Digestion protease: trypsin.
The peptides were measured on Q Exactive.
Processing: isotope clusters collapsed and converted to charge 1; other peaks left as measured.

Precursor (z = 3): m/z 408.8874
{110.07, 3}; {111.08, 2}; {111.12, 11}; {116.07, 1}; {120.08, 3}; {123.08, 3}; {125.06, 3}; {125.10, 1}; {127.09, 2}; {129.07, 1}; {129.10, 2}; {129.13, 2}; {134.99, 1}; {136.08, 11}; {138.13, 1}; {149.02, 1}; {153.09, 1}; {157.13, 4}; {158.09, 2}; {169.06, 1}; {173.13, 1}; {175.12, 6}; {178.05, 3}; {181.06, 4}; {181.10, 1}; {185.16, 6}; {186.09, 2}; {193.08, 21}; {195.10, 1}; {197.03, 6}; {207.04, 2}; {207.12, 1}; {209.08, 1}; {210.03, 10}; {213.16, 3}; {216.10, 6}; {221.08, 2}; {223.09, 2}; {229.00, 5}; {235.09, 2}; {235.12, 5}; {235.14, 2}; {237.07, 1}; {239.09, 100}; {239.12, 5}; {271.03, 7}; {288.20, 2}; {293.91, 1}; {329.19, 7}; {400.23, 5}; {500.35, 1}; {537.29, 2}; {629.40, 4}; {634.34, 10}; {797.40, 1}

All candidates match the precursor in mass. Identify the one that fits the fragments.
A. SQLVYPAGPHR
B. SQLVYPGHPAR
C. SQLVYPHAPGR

Answer C: SQLVYPHAPGR.

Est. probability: 99%
Annotation: 175.12 (y1) | 329.19 (y3) | 400.23 (y4) | 537.29 (y5) | 634.34 (y6) | 797.40 (y7) | 216.10 (b2) | 158.09 (y1-NH3) | 110.07 (immonium H) | 136.08 (immonium Y)